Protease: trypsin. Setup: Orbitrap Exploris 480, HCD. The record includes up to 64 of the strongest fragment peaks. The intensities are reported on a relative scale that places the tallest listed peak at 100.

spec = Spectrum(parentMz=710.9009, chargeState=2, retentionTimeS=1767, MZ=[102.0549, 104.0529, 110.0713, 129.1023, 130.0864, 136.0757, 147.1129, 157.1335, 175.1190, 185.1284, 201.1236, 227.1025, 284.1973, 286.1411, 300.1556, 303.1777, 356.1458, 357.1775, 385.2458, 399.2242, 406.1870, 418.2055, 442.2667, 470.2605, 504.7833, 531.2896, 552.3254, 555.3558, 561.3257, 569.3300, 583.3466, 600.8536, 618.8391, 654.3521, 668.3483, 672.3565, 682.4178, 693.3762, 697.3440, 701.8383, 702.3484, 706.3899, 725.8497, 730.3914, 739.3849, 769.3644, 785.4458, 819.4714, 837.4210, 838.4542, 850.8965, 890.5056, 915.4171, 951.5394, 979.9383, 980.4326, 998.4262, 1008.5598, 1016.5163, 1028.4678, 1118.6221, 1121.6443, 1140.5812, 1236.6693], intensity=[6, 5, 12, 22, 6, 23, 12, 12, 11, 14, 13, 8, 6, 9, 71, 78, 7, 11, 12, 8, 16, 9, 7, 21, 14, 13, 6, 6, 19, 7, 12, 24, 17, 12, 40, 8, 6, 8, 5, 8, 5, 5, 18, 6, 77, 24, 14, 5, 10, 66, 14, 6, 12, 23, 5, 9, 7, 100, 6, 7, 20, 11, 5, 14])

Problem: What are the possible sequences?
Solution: LADIGLVAHLDQR (confident, 99%)

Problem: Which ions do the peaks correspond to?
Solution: 110.07 immonium H | 157.13 a2 | 175.12 y1 | 185.13 b2 | 284.20 int(IGL) | 286.14 int(DIG) | 300.16 b3 | 303.18 y2 | 357.18 int(LDQ) | 399.22 int(DIGL) | 418.21 y3 | 442.27 a5 | 470.26 b5 | 504.78 y9++ | 531.29 y4 | 552.33 y10-H2O++ | 561.33 y10++ | 583.35 b6 | 618.84 y11++ | 654.35 y12++ | 668.35 y5 | 682.42 b7 | 739.38 y6 | 838.45 y7 | 890.51 b9 | 951.54 y8 | 1008.56 y9 | 1118.62 b11 | 1121.64 y10 | 1236.67 y11

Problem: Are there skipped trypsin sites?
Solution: No.

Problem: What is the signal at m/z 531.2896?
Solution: The signal at m/z 531.2896 is annotated y4: the last 4 residues (LDQR), charge 1+.